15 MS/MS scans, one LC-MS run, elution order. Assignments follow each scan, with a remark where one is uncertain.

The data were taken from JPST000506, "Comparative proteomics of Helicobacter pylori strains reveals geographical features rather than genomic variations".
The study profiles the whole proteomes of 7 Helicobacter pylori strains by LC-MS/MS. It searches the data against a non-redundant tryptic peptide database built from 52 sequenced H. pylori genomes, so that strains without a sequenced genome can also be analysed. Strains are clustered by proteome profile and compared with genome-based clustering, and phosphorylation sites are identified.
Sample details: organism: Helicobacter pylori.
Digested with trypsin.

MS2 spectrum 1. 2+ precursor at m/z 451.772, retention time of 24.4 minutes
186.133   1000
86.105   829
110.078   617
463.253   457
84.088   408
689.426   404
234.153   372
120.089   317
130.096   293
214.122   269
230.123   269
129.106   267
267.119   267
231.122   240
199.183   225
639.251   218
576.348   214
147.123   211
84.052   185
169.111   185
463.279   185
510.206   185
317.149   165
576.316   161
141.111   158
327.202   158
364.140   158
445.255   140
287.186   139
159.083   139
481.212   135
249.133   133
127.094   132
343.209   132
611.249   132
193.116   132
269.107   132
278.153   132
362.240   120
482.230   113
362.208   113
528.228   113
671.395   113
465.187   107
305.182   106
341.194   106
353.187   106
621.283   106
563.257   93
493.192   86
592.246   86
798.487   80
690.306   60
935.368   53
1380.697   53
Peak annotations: b2 214.12, y3 305.18, b3 327.20, y4 362.21, y5 463.25, y6 576.35, y7 689.43
Possible sequences:
- NVLITGASK | 90%
Elemental formula: C39H71N11O13
Monoisotopic mass: 901.5233 Da
Intensity explained: 15%
Backbone bonds with an ion: 5 of 8

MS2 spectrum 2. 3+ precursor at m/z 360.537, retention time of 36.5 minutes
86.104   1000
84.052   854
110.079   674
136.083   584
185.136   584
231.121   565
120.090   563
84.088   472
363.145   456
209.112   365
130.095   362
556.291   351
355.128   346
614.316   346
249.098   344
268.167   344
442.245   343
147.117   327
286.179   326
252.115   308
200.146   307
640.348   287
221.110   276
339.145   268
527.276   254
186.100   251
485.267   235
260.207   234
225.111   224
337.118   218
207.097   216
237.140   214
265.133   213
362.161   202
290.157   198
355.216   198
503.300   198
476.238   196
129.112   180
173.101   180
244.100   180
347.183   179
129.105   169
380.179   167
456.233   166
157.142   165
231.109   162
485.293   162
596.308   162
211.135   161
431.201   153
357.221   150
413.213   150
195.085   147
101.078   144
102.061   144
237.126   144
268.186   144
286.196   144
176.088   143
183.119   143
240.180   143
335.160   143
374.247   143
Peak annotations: b3-H2O 268.17, b3 286.18, y3 374.25, y4-H2O 485.27, y5-NH3 614.32
Possible sequences:
- IATYQENLK | 75%
- other | 25%

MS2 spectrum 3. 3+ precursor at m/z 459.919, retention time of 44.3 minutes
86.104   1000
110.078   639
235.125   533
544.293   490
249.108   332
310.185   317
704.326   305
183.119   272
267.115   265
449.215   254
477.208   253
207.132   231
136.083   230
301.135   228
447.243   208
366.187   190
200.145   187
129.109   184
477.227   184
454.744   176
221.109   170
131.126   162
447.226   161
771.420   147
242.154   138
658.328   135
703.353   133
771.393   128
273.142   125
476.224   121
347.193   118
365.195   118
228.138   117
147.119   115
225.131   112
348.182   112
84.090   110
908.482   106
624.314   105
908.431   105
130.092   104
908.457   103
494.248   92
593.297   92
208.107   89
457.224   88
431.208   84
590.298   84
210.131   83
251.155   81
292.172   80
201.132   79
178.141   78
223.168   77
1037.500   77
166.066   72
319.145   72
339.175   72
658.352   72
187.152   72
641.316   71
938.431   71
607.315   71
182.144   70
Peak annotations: b2 242.15, y3 447.24, y7++ 454.74, y4 544.29, b5-NH3 590.30, b5 607.32, y10-NH3++ 624.31, y5-NH3 641.32, y5 658.33, y6 771.42, y7 908.48, y8 1037.50
Possible sequences:
- IQVEHLNPHYK | 99%
Elemental formula: C63H96N18O17
Monoisotopic mass: 1376.7201 Da
Intensity explained: 17%
Backbone bonds with an ion: 7 of 10
From protein: Ribonuclease J (rnj, P56185)
Protein positions: 122-132

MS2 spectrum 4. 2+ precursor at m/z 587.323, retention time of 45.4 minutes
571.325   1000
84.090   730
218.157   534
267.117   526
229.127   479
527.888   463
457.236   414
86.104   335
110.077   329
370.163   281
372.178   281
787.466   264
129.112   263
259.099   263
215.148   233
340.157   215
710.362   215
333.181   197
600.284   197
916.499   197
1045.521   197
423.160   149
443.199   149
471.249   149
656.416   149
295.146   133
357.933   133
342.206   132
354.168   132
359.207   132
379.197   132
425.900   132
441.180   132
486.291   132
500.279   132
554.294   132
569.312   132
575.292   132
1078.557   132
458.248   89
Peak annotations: y3 333.18, b3-NH3 370.16, b4 500.28, y5 575.29, b6-H2O 710.36, y7 787.47, y8 916.50, y9 1045.52
Possible sequences:
- KEEIVEIDAK | 99%
Elemental formula: C51H88N12O19
Monoisotopic mass: 1172.6289 Da
Intensity explained: 16%
Backbone bonds with an ion: 6 of 9

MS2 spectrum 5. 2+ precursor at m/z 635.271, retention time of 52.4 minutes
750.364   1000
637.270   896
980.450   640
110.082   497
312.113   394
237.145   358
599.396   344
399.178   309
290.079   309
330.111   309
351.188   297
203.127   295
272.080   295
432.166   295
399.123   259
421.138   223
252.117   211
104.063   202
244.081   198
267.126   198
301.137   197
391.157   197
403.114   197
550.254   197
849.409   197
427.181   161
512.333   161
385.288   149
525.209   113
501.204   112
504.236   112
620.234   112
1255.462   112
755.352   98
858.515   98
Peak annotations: b2 290.08, b3-H2O 403.11, y3-NH3 432.17, y5-NH3 620.23, y5 637.27, y6 750.36, y7 849.41, y8 980.45
Possible sequences:
- EC(cam)MVLSTC(cam)NR | 90%
Elemental formula: C48H84N16O18S3
Monoisotopic mass: 1268.5312 Da
Intensity explained: 37%
Backbone bonds with an ion: 4 of 9
From protein: Glutamyl-tRNA reductase (hemA, P56125)
Protein positions: 52-61

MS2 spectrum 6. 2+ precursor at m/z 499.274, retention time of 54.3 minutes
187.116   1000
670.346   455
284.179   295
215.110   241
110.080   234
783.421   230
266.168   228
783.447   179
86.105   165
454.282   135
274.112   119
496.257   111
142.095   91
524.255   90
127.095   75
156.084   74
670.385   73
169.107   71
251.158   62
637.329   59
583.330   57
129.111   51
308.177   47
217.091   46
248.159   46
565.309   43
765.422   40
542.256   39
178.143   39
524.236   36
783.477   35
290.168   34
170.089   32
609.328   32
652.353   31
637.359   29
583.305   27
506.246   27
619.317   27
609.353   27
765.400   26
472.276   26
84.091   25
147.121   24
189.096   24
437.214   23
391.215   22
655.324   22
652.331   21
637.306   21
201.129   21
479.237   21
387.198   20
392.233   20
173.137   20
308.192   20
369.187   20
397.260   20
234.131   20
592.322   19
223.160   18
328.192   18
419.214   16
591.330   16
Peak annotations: y2 284.18, b3 328.19, y7++ 392.23, y3 397.26, y4 454.28, y5-H2O 565.31, y5 583.33, y6-H2O 652.35, y7-H2O 765.42, y7 783.45
Possible sequences:
- DVLSEGLHK | 99%
Elemental formula: C43H72N12O15
Monoisotopic mass: 996.5240 Da
Intensity explained: 16%
Backbone bonds with an ion: 6 of 8
From protein: Tumor necrosis factor alpha-inducing protein (AA977_02720, A0A1A9HEG3)
Protein positions: 150-158

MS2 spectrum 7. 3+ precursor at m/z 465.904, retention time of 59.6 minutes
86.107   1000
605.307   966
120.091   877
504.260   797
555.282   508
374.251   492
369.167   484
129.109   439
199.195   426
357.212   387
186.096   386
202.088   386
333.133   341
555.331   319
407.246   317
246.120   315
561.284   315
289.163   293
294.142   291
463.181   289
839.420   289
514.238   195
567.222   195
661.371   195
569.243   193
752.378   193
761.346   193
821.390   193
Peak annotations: y2 289.16, y4 504.26, y5 605.31, y6 752.38, y7-H2O 821.39
Possible sequences:
- IISGGESFTTNNR | 90%
Elemental formula: C58H94N18O22
Monoisotopic mass: 1394.6790 Da
Intensity explained: 22%
Backbone bonds with an ion: 4 of 12
From protein: Ribonuclease H (rnhA, A0ABD7CCZ7)
Protein positions: 33-45

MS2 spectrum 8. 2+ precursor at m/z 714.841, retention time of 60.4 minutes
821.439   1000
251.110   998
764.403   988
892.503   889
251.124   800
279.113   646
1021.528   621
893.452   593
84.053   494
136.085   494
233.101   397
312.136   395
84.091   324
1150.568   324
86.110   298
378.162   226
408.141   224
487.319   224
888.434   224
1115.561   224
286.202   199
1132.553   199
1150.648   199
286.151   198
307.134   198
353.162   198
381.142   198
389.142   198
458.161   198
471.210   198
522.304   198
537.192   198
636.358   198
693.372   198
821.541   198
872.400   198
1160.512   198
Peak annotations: b3 408.14, b4 537.19, y8 892.50, y9 1021.53, y10-H2O 1132.55, y10 1150.57
Possible sequences:
- DYEEAGNYAIRK | 90%
Elemental formula: C62H93N17O22
Monoisotopic mass: 1427.6681 Da
Intensity explained: 18%
Backbone bonds with an ion: 3 of 11

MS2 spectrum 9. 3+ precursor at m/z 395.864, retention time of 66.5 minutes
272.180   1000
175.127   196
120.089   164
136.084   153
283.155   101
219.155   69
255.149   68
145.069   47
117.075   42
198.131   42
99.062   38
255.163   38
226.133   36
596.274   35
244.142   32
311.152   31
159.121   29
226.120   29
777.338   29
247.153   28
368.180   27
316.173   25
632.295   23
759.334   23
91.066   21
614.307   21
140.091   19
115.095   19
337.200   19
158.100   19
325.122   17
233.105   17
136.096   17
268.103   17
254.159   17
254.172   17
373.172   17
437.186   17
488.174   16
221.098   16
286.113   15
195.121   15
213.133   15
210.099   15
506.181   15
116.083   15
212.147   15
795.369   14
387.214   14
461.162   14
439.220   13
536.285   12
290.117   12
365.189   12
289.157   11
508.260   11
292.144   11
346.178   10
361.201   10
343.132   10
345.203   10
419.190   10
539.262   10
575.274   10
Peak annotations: b3-H2O 226.12, y2-NH3 255.15, y5 575.27, y6 632.30, y7-H2O 777.34, y7 795.37
Possible sequences:
- GSVFYGSTDPR | 90%
Elemental formula: C52H76N14O18
Monoisotopic mass: 1184.5462 Da
Intensity explained: 6%
Backbone bonds with an ion: 3 of 10

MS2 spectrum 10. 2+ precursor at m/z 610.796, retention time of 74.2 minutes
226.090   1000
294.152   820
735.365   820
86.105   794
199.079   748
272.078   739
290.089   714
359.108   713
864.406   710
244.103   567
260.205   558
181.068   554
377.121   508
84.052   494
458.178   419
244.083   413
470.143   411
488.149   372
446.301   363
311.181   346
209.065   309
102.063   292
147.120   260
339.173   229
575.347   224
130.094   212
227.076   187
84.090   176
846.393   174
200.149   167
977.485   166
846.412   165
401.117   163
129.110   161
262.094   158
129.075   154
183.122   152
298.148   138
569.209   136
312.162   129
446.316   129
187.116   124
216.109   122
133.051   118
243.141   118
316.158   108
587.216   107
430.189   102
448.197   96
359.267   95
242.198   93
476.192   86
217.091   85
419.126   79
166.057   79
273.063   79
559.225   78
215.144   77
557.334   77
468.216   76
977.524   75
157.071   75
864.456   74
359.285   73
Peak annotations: y3 359.27, y4 446.30, b4-H2O 468.22, y5-H2O 557.33, y5 575.35, y6 735.37, y7-H2O 846.39, y7 864.41, y8 977.49
Possible sequences:
- ENIEC(cam)ESVLK | 90%
Elemental formula: C50H85N13O20S
Monoisotopic mass: 1219.5755 Da
Intensity explained: 15%
Backbone bonds with an ion: 6 of 9
From protein: Universal stress protein HP_0031 (HP_0031, P64649)
Protein positions: 77-86

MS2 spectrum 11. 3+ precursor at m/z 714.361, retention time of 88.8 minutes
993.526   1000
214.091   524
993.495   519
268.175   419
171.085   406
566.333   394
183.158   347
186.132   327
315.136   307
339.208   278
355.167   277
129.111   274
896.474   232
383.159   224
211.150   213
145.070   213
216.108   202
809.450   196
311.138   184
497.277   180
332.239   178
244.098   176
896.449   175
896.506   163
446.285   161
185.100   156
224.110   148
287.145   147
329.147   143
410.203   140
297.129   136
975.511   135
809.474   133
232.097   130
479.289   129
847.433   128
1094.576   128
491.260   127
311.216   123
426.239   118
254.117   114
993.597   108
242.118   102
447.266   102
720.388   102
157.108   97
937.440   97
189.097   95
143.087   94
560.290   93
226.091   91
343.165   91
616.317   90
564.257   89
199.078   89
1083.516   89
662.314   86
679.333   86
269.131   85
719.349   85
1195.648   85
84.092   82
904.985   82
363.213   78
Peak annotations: b3 232.10, int(PSGS) 329.15, int(PLGAS) 426.24, y4 479.29, y10++ 497.28, y5 566.33, y8 809.45, y18-H2O++ 847.43, y19-NH3++ 896.45, y9 896.47, y19++ 904.99, y10-H2O 975.51, y10 993.53, y11 1094.58, y12 1195.65
Possible sequences:
- SGSTPLGASTSTTPSGSVSFGKK | 90%
Elemental formula: C90H149N25O35
Monoisotopic mass: 2140.0648 Da
Intensity explained: 28%
Backbone bonds with an ion: 9 of 22

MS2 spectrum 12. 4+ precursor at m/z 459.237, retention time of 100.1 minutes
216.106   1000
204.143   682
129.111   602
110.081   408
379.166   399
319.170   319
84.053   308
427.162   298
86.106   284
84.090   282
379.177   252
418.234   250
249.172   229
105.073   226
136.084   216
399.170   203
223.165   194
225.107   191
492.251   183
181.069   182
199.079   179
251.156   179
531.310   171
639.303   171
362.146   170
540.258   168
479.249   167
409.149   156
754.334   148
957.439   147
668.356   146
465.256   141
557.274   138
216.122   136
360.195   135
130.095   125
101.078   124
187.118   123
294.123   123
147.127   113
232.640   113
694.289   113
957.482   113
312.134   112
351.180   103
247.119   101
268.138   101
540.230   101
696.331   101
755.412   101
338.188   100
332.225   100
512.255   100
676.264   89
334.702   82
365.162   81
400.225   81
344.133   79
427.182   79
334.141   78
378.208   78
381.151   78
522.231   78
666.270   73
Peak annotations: y3 319.17, y7++ 378.21, b3 379.17, y4-H2O 400.23, y4 418.23, y9++ 479.25, b4 492.25, y5 531.31, y11++ 557.27, y7 755.41, y9 957.48
Possible sequences:
- SQYLTQGVDSSHIVDGK | 60%
- SQYITQGVDSSHIVDGK | 30%

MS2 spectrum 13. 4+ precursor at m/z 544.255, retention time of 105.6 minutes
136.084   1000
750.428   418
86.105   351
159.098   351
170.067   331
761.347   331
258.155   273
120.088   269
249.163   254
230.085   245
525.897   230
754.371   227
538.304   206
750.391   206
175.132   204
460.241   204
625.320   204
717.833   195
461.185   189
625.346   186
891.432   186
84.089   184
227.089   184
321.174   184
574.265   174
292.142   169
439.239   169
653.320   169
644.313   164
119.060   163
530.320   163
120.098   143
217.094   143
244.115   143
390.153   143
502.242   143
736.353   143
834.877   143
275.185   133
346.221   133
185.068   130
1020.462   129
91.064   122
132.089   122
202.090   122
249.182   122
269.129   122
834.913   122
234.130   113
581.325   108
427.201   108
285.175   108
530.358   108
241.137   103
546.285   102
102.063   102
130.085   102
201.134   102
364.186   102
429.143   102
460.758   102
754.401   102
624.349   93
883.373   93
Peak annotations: a2 249.16, a3 364.19, y4 538.30, y5 625.32, y10-H2O++ 644.31, y10++ 653.32, y11++ 717.83, y6-H2O 736.35, y6 754.37, y12++ 761.35, y13++ 834.88, y7 891.43, y8 1020.46
Possible sequences:
- YLDNFSEEREHESVTYR | 99%
Elemental formula: C94H136N26O34
Monoisotopic mass: 2172.9712 Da
Intensity explained: 21%
Backbone bonds with an ion: 9 of 16
From protein: Protein translocase subunit SecA (secA, O25475)
Protein positions: 799-815

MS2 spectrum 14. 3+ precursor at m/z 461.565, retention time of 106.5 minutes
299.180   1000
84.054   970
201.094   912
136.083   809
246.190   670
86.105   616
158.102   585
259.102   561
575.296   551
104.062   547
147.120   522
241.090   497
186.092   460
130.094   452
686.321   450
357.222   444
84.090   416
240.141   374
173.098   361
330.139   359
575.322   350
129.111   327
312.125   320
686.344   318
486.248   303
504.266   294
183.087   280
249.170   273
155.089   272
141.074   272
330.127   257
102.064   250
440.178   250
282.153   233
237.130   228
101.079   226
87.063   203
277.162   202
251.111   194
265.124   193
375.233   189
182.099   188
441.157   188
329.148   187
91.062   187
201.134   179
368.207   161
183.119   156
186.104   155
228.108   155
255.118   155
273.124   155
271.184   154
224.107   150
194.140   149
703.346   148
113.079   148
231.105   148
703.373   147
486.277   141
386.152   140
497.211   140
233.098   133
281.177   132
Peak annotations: y4-H2O 486.25, y4 504.27, y5 575.30, y6-NH3 686.34, y6 703.37
Possible sequences:
- NALYSMQAEEVK | 90%
Elemental formula: C59H95N15O21S
Monoisotopic mass: 1381.6548 Da
Intensity explained: 8%
Backbone bonds with an ion: 3 of 11
From protein: Trigger factor (tig, P56420)
Protein positions: 324-335

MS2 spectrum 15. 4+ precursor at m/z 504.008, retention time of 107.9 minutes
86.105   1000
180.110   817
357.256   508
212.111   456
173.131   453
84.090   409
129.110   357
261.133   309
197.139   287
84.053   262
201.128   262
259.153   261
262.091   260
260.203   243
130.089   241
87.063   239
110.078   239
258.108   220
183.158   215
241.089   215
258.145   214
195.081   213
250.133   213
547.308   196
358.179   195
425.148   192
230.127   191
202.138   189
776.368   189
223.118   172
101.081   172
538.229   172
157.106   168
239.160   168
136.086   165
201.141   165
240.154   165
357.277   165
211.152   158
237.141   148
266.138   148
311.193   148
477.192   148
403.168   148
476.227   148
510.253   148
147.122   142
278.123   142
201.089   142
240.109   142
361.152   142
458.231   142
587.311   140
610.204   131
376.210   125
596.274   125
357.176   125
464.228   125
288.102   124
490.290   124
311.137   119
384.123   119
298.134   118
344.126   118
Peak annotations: y1-NH3 130.09, a2 173.13, b4 458.23, y4 490.29, y5 547.31, y7 776.37
Possible sequences:
- SIQEANIGVNPNNDGETIK | 60%
- other | 40%